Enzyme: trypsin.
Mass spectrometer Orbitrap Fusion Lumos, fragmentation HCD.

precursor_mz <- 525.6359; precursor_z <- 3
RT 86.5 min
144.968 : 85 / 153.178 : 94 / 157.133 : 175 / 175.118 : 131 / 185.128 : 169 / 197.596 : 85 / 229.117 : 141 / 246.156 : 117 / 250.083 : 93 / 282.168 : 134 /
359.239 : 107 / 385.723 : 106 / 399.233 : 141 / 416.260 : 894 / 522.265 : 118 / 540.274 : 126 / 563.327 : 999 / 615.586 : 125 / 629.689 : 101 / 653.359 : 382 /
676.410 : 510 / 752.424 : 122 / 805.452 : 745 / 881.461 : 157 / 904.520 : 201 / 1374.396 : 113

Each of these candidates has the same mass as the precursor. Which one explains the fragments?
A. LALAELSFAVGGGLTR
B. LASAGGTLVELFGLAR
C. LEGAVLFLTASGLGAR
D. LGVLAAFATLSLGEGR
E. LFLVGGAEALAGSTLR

(B)
Matches (b and y ions) = 2 for A, 10 for B, 3 for C, 2 for D and 1 for E.

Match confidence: very high
Fragment matches: 157.133 is a2; 175.118 is y1; 185.128 is b2; 229.117 is internal VE; 246.156 is y2; 282.168 is y5²⁺; 359.239 is y3; 399.233 is y4-NH3; 416.260 is y4; 540.274 is b7-H2O; 563.327 is y5; 653.359 is b8-H2O; 676.410 is y6; 752.424 is b9-H2O; 805.452 is y7; 881.461 is b10-H2O; 904.520 is y8